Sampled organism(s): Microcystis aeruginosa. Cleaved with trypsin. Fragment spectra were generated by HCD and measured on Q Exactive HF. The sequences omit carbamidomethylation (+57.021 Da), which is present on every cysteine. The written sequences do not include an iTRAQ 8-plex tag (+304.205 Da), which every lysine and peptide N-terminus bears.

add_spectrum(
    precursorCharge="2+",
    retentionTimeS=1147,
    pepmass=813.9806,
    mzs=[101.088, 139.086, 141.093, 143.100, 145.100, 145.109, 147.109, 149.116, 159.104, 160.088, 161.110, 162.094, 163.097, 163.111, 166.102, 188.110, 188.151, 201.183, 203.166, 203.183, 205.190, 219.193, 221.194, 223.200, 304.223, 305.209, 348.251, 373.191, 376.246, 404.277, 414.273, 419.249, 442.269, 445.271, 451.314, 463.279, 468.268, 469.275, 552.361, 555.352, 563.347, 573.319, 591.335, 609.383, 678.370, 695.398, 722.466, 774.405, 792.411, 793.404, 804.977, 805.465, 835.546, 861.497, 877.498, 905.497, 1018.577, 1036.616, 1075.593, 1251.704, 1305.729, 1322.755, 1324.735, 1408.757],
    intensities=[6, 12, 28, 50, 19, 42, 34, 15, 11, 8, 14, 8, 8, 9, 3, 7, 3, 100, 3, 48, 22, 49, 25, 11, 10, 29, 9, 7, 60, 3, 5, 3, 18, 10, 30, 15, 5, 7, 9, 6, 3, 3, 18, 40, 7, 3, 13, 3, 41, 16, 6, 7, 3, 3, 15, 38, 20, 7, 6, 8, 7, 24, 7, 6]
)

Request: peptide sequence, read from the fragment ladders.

The precursor at m/z 813.9806 with charge 2+ has a neutral mass of 1625.947 Da.

y series, reading in from the C-terminus, initial value water plus a proton (19.018):
y1 451.314: +432.296 = K(+304.21)
y2 552.361: +101.047 = T
y3 609.383: +57.022 = G
y4 722.466: +113.083 = L/I
y5 835.546: +113.080 = L/I
y7 1036.616: +201.070 = a gap that could be N + S
y9 1251.704: +215.088 = a gap that could be N + T, or Q + S
End of the y ladder to MH+: 375.25 = A with the terminal +304.21

b ions in order from the N-terminus, measured from a proton (1.007):
b1 376.246: +375.239 = A with the terminal +304.21
b2 463.279: +87.033 = S
b3 591.335: +128.056 = Q
b4 678.370: +87.035 = S
b5 792.411: +114.041 = N
b6 905.497: +113.086 = L/I
b7 1018.577: +113.080 = L/I
b8 1075.593: +57.016 = G
From the end of the b ladder to the whole peptide (MH+, less water): 533.35 = a gap that could be K(+304.21) + T

The matching peptide is ASQSNLIGTK; 1625.956 Da is its calculated mass. Note that the steps do not separate L from I.

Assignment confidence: 99%
Marked peaks:
376.246: b1
792.411: b5
609.383: y3
905.497: b6
451.314: y1
305.209: intact tag
1018.577: b7
591.335: b3
463.279: b2
877.498: a6
722.466: y4
445.271: b2-H2O
348.251: a1
552.361: y2
1251.704: y9
678.370: b4
805.465: parent-NH3²⁺
1036.616: y7
804.977: parent-H2O²⁺
1075.593: b8
563.347: a3
774.405: b5-H2O
835.546: y5
573.319: b3-H2O